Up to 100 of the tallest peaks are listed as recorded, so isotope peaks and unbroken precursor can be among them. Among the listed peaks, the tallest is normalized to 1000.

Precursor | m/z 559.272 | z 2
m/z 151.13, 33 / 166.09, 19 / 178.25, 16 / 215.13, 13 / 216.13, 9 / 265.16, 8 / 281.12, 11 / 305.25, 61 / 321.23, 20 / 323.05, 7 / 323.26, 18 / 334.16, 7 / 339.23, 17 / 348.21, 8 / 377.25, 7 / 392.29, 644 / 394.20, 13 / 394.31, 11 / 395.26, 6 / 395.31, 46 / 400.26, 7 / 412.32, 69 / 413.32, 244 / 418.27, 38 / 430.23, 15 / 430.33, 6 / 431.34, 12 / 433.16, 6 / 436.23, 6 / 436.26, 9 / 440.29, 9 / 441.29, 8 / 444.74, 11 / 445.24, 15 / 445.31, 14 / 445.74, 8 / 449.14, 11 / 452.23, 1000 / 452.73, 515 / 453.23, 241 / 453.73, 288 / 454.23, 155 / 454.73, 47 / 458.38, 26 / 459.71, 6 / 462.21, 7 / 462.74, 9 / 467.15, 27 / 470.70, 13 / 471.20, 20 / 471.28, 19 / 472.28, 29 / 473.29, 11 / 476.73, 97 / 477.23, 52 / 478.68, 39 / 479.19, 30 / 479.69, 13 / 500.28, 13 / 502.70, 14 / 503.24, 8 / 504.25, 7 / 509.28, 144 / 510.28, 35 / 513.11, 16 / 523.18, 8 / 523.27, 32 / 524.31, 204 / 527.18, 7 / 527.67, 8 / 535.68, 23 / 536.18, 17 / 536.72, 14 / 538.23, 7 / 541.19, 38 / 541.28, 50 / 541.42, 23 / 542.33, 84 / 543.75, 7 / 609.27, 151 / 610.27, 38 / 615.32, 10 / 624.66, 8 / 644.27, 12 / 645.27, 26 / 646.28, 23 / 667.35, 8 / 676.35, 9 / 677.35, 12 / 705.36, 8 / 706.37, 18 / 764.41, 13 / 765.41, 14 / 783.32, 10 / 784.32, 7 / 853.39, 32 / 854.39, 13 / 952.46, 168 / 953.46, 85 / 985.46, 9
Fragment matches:
952.46  b8
609.27  b5
509.28  y4
953.46  b8 iso1
610.27  b5 iso1
510.28  y4 iso1
853.39  b7
166.09  y1
854.39  b7 iso1
265.16  y2
538.23  b4
Top hit: FQFDAPFVF
Conf.: 0.90
Runners-up: nothing close
Share of listed intensity explained: 13%; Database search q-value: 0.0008; From protein: Coagulation factor XIII A chain (F13A1, P00488); Organism: Homo sapiens

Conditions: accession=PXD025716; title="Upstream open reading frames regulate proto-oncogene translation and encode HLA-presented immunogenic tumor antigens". The sample under study is from Homo sapiens. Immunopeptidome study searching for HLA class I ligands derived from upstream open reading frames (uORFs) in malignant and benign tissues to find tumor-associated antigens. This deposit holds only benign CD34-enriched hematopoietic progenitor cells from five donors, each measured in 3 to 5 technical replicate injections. Conditions of this sample: material: CD34-enriched hematopoietic progenitor cells from mobilized blood; clinical group: benign (no hematological malignancy); extract: HLA class I peptides (W6/32 immunoaffinity); method: nano-LC-MS/MS, Orbitrap Fusion Lumos, CID, positive. These are peptides measured without any protease digest. Peptide fragmentation: CID.